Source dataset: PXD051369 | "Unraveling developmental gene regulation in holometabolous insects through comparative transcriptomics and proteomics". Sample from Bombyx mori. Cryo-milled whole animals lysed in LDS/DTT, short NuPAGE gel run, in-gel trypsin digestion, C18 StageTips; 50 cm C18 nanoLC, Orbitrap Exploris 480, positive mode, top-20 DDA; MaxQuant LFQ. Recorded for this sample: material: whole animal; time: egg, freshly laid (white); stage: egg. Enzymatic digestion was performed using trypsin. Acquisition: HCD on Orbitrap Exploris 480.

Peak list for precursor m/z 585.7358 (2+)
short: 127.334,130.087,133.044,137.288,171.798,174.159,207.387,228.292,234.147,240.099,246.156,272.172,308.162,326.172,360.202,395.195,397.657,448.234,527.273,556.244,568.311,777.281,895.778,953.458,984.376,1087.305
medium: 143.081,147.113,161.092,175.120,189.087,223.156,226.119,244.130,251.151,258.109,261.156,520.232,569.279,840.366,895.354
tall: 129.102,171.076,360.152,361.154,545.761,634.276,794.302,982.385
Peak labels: imm(C(cam)) = 133.044, a2 = 161.092, b2-H2O = 171.076, y1 = 175.120, b2 = 189.087, y2 = 246.156, b3-H2O = 258.109, y3 = 360.202, y6^2 = 397.657, y4 = 520.232, y5 = 634.276, y6-NH3 = 777.281, y6 = 794.302, y7 = 895.354, y8 = 982.385
Top hit: STSTC[+57.0215]NC[+57.0215]NAR
Estimated confidence: 0.99
Mods: carbamidomethylation on C5 and carbamidomethylation on C7
Calculated monoisotopic mass: 1169.4554 Da
Matched intensity: 37%
Backbone bonds with an ion: 8 of 9
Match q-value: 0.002
Residues whose order the peaks leave open: S1-T2